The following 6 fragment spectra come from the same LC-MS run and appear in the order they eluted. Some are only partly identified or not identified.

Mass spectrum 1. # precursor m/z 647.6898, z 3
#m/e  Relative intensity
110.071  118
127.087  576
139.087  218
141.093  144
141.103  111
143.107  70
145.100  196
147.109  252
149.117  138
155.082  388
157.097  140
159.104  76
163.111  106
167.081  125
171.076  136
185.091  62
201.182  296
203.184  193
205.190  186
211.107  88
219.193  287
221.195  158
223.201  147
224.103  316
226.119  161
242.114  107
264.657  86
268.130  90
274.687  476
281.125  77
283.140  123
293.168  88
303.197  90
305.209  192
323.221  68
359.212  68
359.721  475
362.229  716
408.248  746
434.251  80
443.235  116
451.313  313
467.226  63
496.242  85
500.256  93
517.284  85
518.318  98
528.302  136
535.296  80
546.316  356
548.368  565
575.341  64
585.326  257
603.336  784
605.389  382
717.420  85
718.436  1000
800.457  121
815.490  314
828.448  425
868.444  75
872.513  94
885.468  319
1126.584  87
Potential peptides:
1. [iTRAQ8plex]-GPSGPQGPSGPP[Oxidation]GPK[iTRAQ8plex] (highly likely)
Modified residues: an iTRAQ 8-plex tag on the N-terminus, oxidation on P12 and an iTRAQ 8-plex tag on K15
Chemical formula: C71[13C]14H137N23[15N]2O26
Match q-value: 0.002
Peak annotations:
127.087: internal GP-CO
155.082: internal GP
157.097: internal PS-CO
167.081: internal PS-H2O
171.076: internal P[Oxidation]G
185.091: internal PS
211.107: internal PP[Oxidation]
224.103: internal PSG-H2O
226.119: internal PQ
242.114: internal PSG
268.130: internal GPP[Oxidation]
274.687: y2++
283.140: internal GPQ
303.197: y3++
305.209: whole tag
359.721: y4++
362.229: b1
408.248: y5++
451.313: y1
467.226: internal PSGPQ
518.318: a3
528.302: b3-H2O
546.316: b3
548.368: y2
575.341: a4
585.326: b4-H2O
603.336: b4
605.389: y3
718.436: y4
800.457: a6
815.490: y5
828.448: b6
868.444: b7-NH3
872.513: y6
885.468: b7
1126.584: b10

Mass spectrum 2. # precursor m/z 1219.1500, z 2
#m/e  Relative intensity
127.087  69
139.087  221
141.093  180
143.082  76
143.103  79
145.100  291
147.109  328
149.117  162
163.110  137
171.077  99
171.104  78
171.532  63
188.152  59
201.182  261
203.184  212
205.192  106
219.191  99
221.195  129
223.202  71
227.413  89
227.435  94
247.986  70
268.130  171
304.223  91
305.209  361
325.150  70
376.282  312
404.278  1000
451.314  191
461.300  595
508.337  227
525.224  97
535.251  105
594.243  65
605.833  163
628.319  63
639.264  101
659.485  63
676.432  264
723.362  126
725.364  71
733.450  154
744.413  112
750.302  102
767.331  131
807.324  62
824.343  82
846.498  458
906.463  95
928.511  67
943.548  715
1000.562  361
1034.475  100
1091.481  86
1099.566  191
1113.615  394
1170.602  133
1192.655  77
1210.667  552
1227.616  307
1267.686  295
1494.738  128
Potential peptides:
1. [iTRAQ8plex]-VGP[Oxidation]P[Oxidation]GPSGNAGPP[Oxidation]GPP[Oxidation]GPAGK[iTRAQ8plex] (more likely than not)
Peak annotations:
143.082: internal GP[Oxidation]-CO
171.077: internal GP[Oxidation]
268.130: internal P[Oxidation]GP
305.209: whole tag
325.150: internal GPP[Oxidation]G
376.282: a1
404.278: b1
451.314: y1
461.300: b2
508.337: y2
525.224: internal P[Oxidation]P[Oxidation]GPSG
535.251: internal PP[Oxidation]GPP[Oxidation]G
605.833: y10++
676.432: y4
733.450: y5
744.413: b5
846.498: y6
928.511: b7
943.548: y7
1000.562: y8
1099.566: b9
1113.615: y9
1170.602: b10
1210.667: y10
1227.616: b11
1267.686: y11
1494.738: b14

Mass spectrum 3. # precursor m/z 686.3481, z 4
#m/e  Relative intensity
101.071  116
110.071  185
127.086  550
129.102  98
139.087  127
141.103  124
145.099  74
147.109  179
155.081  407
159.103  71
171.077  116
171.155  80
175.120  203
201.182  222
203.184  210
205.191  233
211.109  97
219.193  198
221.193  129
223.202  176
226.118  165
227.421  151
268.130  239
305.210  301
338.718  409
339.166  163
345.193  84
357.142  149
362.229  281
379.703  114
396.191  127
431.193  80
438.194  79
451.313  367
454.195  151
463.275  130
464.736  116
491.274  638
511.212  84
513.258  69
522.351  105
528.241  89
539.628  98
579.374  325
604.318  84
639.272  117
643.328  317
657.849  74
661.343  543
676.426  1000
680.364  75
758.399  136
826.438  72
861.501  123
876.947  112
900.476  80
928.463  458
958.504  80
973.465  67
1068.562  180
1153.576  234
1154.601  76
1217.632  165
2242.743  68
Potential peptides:
1. [iTRAQ8plex]-GEP[Oxidation]GPP[Oxidation]GPAGFAGPP[Oxidation]GADGQPGAK[iTRAQ8plex] (more likely than not)
Peak annotations:
101.071: imm. Q
127.086: internal GP-CO
155.081: internal GP
171.077: internal P[Oxidation]G
211.109: internal PP[Oxidation]
226.118: internal QP
268.130: internal P[Oxidation]GP
305.210: whole tag
338.718: y4++
339.166: internal P[Oxidation]GPA
357.142: internal P[Oxidation]GAD
362.229: b1
438.194: internal P[Oxidation]GPP[Oxidation]G
451.313: y1
463.275: a2
491.274: b2
511.212: internal PP[Oxidation]GADG
522.351: y2
579.374: y3
604.318: b3
643.328: b4-H2O
657.849: y11++
661.343: b4
676.426: y4
758.399: b5
861.501: y6
928.463: b7
958.504: y7-H2O
1153.576: b10
1217.632: y10

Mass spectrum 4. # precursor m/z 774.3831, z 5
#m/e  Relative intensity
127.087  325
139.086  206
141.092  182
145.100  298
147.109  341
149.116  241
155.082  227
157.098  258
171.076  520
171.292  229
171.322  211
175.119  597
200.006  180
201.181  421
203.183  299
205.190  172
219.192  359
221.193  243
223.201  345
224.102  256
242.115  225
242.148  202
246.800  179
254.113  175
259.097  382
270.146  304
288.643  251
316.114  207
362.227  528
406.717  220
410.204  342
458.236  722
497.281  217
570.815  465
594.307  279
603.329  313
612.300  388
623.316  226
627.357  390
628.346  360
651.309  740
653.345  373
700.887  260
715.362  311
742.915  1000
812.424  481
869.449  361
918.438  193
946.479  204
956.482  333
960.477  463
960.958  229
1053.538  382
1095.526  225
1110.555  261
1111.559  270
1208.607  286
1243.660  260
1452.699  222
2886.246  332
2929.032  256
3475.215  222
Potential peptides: not identified

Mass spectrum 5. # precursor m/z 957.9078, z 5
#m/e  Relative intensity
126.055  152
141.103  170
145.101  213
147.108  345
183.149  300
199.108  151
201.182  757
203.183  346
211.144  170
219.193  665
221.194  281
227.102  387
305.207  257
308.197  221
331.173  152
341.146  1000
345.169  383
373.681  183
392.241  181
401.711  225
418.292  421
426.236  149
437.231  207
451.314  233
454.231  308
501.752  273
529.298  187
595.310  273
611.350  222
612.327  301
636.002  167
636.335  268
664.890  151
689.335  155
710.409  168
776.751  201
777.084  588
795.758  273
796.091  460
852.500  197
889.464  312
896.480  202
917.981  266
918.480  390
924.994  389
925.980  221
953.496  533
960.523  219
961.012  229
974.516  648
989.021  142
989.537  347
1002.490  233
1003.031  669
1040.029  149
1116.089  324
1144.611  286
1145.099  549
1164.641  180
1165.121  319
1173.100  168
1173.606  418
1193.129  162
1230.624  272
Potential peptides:
1. [iTRAQ8plex]-SHC[Carbamidomethyl]IAEIDK[iTRAQ8plex]DAVPENLPPLTADFAEDK[iTRAQ8plex]E[Carbamidomethyl]VC[Carbamidomethyl]K[iTRAQ8plex] (more likely than not)
Peak annotations:
308.197: internal LPP
341.146: internal PEN
345.169: b3++
392.241: b1
401.711: b4++
437.231: b5++
451.314: y1
454.231: internal PENL
501.752: b6++
529.298: b2
595.310: internal PPLTAD
611.350: y2
636.002: y10+++
636.335: y10+++ M+1
664.890: y5++
689.335: b3
710.409: y3
795.758: y15+++
796.091: y15+++ M+1
889.464: b10++
896.480: y4
924.994: b11++
953.496: y10++
974.516: b12++
989.021: y11++
1002.490: b6
1144.611: b15++
1193.129: y15++
1230.624: b8

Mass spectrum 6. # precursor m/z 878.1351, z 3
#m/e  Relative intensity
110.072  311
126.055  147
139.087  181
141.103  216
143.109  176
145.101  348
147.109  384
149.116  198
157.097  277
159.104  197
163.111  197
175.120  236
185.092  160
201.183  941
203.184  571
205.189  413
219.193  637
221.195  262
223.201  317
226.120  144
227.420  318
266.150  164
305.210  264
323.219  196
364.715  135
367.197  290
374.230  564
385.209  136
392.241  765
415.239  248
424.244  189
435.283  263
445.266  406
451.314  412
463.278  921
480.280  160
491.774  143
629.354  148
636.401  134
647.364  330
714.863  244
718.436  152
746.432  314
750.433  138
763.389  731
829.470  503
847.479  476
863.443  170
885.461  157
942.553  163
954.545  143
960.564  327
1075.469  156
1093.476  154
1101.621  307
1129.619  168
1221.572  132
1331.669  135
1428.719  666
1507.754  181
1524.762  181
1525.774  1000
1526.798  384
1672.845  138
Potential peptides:
1. [iTRAQ8plex]-SAPSVTLFPPSTEELNANK[iTRAQ8plex] plus a sodium ion in place of a proton (+21.982 Da), site not determined (highly likely)
Peak annotations:
157.097: internal PS-CO
185.092: internal PS
305.210: whole tag
385.209: internal PSVT
392.241: b1
435.283: a2
445.266: b2-H2O
451.314: y1
463.278: b2
629.354: b4-H2O
636.401: y3
647.364: b4
714.863: y10++
718.436: a5
746.432: b5
750.433: y4
763.389: y11++
829.470: b6-H2O
847.479: b6
942.553: b7-H2O
960.564: b7
1331.669: y9
1428.719: y10
1507.754: y11-H2O
1525.774: y11
1672.845: y12

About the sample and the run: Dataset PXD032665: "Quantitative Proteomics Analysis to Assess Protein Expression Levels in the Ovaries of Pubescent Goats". The sample under study is from Capra hircus. Experimental condition: strain: Anhui white goat; material: ovary; itraq mix: prepubertal and pubertal ovaries. Cleavage enzyme: trypsin. The mass spectrometer used for acquisition was Q Exactive HF.